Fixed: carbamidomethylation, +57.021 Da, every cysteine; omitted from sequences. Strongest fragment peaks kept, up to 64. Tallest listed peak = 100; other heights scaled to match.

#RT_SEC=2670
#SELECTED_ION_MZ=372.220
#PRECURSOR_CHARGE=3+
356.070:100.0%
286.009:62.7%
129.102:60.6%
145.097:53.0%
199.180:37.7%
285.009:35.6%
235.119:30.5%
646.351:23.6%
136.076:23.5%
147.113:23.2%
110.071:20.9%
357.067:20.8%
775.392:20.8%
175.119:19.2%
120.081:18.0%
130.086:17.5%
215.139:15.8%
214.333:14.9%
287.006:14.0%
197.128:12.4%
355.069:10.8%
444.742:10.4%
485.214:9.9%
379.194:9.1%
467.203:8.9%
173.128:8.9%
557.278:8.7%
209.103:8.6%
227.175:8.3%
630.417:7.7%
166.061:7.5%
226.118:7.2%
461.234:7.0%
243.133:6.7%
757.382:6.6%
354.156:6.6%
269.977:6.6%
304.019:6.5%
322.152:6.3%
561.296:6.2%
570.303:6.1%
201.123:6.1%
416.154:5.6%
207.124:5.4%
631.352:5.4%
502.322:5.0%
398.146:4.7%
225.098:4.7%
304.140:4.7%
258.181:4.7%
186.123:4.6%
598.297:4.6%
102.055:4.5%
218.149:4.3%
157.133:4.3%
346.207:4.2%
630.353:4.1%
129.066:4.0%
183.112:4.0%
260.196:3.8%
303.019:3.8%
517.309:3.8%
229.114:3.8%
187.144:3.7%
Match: ILLEGKN(+0.98)QAK - 95%
Molecular formula: C49H87N13O16
Monoisotopic mass: 1113.6394 Da
Explained intensity: 27%
Backbone bonds with an ion: 7 of 9
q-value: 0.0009
Order not shown by the fragments: G5-K6
Peaks accounted for:
- 147.113: y(1)
- 218.149: y(2)
- 346.207: y(3)
- 461.234: y(4)
- 646.351: y(6)
- 775.392: y(7)
- 444.742: y(8)++
- 227.175: b(2)
- 129.102: y(1)-H2O
- 130.086: y(1)-NH3
- 201.123: y(2)-NH3
- 757.382: y(7)-H2O
- 379.194: y(7)-H2O++
- 199.180: a(2)
- 102.055: Imm-E

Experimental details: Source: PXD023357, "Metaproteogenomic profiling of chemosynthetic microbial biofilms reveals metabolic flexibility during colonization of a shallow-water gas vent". Conditions of this sample: organism: microbial mat metagenome (Epsilon- and Gammaproteobacteria); material: filamentous microbial biofilm; setting: shallow-water marine gas vent, about 3 m depth; extract: total protein, Laemmli buffer and urea, in-gel trypsin digest; method: label-free nanoLC-MS/MS, C18, Q Exactive HF, data-dependent acquisition. Digest: trypsin.